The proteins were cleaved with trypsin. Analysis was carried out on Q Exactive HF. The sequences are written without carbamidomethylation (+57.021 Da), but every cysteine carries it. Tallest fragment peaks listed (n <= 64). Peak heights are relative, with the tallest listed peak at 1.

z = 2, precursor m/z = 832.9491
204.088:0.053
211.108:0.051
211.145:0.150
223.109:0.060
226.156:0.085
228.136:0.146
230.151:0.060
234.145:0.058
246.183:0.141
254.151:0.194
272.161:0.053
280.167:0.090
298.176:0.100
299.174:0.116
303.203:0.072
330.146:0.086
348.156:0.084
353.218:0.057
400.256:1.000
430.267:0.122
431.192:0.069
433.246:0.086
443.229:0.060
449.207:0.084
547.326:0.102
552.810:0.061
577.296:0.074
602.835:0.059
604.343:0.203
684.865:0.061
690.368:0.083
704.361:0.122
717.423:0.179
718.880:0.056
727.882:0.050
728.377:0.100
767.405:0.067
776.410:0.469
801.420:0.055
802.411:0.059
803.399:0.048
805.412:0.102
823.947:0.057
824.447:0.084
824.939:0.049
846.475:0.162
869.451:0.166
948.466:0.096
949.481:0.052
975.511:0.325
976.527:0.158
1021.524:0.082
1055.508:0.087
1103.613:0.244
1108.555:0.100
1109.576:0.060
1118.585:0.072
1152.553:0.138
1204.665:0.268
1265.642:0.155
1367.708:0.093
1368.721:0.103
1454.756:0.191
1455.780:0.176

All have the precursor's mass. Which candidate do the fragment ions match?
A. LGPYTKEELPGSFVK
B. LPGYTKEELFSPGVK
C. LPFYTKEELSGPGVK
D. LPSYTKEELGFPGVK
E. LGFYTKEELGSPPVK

The answer is D. Count of matched b and y ions: 2 for A, 8 for B, 8 for C, 20 for D and 2 for E.

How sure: confident
Peak identities: 211.145 [b2], 230.151 [internal TK], 246.183 [y2], 254.151 [internal PGV], 280.167 [b3-H2O], 298.176 [b3], 303.203 [y3], 330.146 [internal PSY-H2O], 348.156 [internal PSY], 400.256 [y4], 443.229 [b4-H2O], 449.207 [internal PSYT], 547.326 [y5], 577.296 [internal PSYTK], 602.835 [y11²⁺], 604.343 [y6], 717.423 [y7], 718.880 [y13-H2O²⁺], 727.882 [y13²⁺], 767.405 [y14-H2O²⁺], 776.410 [y14²⁺], 801.420 [b7-H2O], 802.411 [b7-NH3], 823.947 [precursor-H2O²⁺], 824.447 [precursor-NH3²⁺], 846.475 [y8], 948.466 [b8], 975.511 [y9], 1103.613 [y10], 1118.585 [b10], 1204.665 [y11], 1265.642 [b11], 1367.708 [y12], 1368.721 [y12 M+1], 1454.756 [y13]